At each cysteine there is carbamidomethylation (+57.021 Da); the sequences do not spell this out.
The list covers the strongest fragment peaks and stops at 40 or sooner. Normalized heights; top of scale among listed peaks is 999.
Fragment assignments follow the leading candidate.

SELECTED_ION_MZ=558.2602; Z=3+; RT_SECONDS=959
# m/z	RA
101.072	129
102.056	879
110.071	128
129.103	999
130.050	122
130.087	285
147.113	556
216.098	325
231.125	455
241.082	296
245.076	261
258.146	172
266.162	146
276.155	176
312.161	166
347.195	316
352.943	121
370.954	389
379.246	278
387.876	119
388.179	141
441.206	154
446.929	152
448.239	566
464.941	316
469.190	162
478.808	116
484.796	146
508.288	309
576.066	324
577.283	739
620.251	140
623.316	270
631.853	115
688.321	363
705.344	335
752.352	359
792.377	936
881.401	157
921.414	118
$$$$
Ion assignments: 147.113 y1 +K; 276.155 y2 +E; 347.195 y3 +A; 448.239 y4 +T; 577.283 y5 +E; 705.344 y6 +Q; 792.377 y7 +S; 921.414 y8 +E; 266.162 b2 +KH; 379.246 b3 +L; 508.288 b4 +E; 623.316 b5 +N[Deamidated]; 312.161 b5(2+); 752.352 b6 +E; 881.401 b7 +E; 441.206 b7(2+); 129.103 y1-H2O; 130.087 y1-NH3; 258.146 y2-H2O; 688.321 y6-NH3; 388.179 y7-NH3(2+); 216.098 int. SQ; 245.076 int. EN[Deamidated]; 101.072 immonium Q; 102.056 immonium E; 110.071 immonium H
Call: KHLEN[Deamidated]EESQETAEK (0.99)
Modified residues: deamidation on N5; Calculated monoisotopic mass: 1671.7588 Da; Precursor mass error: -0.0 ppm; Protein: Protein FAM170A (FAM170A, A1A519); Position in protein: 8-21; Protein's organism: Homo sapiens; Measured neutral mass: 1671.759 Da; Order not shown by the fragments: K1-H2

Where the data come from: Biological source: Homo sapiens. Sample details: material: ejaculated spermatozoa. Digestion was done with trypsin. MS/MS fragmentation: HCD.